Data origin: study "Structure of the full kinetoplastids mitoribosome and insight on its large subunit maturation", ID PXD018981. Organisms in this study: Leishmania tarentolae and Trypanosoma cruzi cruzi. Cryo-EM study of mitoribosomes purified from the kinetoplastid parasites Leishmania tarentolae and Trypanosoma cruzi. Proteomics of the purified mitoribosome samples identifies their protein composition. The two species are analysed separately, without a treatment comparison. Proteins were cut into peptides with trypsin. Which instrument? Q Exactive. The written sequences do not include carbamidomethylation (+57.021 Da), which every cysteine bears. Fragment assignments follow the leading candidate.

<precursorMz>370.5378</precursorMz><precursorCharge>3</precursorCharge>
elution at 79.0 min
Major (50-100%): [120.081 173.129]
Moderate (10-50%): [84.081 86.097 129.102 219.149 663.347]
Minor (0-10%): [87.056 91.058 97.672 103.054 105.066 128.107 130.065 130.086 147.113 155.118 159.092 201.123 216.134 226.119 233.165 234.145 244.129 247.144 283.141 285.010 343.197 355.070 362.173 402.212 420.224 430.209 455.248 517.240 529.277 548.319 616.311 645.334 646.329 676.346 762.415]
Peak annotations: 173.129 (a2) | 120.081 (immonium F) | 219.149 (internal FV-CO) | 86.097 (immonium L/I) | 663.347 (y5) | 84.081 (immonium K-NH3) | 129.102 (y1-H2O) | 420.224 (y3) | 201.123 (b2) | 762.415 (y6) | 147.113 (y1) | 234.145 (y2) | 244.129 (internal DK) | 548.319 (y4) | 247.144 (internal FV) | 430.209 (internal DKW) | 130.086 (y1-NH3) | 645.334 (y5-H2O) | 455.248 (y7^2) | 529.277 (internal VDKW) | 159.092 (immonium W) | 517.240 (internal DKWS) | 402.212 (y3-H2O) | 362.173 (internal FVD) | 216.134 (y2-H2O) | 343.197 (internal VDK)
Top hit: SIFVDKWSK
Confidence: confident
PTMs: none | Molecular formula: C53H80N12O14 | Calculated mass: 1108.5917 Da | Mass error: -0.1 ppm | Matched intensity: 86% | Cleavages seen: 7 of 8 | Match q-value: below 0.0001 | From protein: Rhodanese domain-containing protein (LtaPh_3035700, A0A640KTV9) | Protein positions: 194-202 | Taxon: Leishmania tarentolae | Measured neutral mass: 1108.592 Da | Stretches of unproven order: S1-I2